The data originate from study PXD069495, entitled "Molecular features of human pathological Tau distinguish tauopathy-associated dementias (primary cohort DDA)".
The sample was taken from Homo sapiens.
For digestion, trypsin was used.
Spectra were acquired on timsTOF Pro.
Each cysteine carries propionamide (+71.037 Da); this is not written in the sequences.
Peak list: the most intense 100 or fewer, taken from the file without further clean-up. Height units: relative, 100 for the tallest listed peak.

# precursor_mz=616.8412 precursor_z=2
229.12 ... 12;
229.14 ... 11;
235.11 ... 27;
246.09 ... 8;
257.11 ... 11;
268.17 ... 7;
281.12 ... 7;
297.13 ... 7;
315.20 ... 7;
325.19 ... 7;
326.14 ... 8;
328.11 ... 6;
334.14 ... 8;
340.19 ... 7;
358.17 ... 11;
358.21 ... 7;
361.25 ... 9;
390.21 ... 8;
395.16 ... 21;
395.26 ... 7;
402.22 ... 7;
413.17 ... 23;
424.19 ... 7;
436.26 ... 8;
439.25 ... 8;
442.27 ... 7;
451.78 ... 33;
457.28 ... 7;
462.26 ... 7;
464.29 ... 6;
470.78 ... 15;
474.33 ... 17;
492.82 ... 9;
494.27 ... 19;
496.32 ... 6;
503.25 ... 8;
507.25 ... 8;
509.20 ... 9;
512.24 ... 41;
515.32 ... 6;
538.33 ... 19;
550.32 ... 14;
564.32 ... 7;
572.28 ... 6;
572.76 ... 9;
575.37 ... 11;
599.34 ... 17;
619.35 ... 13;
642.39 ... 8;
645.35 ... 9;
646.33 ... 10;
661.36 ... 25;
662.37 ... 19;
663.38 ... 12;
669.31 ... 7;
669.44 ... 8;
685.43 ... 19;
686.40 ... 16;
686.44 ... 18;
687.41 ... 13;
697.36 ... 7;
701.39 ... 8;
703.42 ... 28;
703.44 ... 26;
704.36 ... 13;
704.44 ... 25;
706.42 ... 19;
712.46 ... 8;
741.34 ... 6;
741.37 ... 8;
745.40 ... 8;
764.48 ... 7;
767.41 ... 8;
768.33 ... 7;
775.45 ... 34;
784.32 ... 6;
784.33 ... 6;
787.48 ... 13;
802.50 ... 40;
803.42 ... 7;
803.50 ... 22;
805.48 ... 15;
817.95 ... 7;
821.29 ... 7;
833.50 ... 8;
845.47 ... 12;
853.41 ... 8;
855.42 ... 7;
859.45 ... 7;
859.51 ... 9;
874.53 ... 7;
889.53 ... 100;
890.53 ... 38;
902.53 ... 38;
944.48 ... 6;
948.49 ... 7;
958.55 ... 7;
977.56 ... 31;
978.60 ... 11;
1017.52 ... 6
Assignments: 229.12 a2 | 257.11 b2 | 361.25 y3 | 413.17 b4-H2O | 436.26 y8-H2O++ | 442.27 internal VQTL | 474.33 y4 | 512.24 b5-H2O | 575.37 y5 | 685.43 y6-H2O | 686.40 y6-NH3 | 703.44 y6 | 741.34 b7-H2O | 802.50 y7 | 803.50 y7 iso1 | 855.42 b8-NH3 | 889.53 y8 | 890.53 y8 iso1 | 958.55 y9-H2O
First choice: [Formyl]-DLSSVQTLLTK
Conf.: moderate
Alternative assignments: DLS[Formyl]SVQTLLTK, very low
These differ only in where the modification sits.
Protein match: Spectrin alpha chain, non-erythrocytic 1 (SPTAN1, Q13813); Location: 2007-2017; Organism: Homo sapiens